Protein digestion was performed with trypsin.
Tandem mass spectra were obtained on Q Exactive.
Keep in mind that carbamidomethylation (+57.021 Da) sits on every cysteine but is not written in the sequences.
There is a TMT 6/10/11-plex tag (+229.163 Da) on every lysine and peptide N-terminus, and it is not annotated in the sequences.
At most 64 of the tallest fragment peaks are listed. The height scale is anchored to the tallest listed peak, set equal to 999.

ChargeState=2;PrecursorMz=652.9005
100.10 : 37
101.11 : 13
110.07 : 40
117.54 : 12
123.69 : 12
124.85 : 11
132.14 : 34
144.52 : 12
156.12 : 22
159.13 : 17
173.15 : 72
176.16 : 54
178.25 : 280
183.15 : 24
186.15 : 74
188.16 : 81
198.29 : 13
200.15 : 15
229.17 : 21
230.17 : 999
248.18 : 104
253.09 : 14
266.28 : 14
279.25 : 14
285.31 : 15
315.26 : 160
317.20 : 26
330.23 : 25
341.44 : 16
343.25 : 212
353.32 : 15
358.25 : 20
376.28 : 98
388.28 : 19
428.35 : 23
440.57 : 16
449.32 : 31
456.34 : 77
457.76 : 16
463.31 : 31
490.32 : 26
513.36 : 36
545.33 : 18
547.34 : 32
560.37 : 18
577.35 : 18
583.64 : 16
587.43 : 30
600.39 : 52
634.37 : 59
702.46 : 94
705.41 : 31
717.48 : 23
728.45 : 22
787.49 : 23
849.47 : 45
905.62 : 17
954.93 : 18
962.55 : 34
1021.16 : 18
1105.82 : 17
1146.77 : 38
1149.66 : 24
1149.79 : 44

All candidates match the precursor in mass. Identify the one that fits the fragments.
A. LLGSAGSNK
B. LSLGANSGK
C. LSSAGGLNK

A, i.e. LLGSAGSNK. Counting the matched b and y ions gives 12 for A, 6 for B and 4 for C.

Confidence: 0.99
Peak annotations:
230.17 cleaved tag
315.26 a1
343.25 b1
376.28 y1
428.35 a2
456.34 b2
490.32 y2
513.36 b3
577.35 y3
600.39 b4
634.37 y4
705.41 y5
728.45 b6
849.47 y7
962.55 y8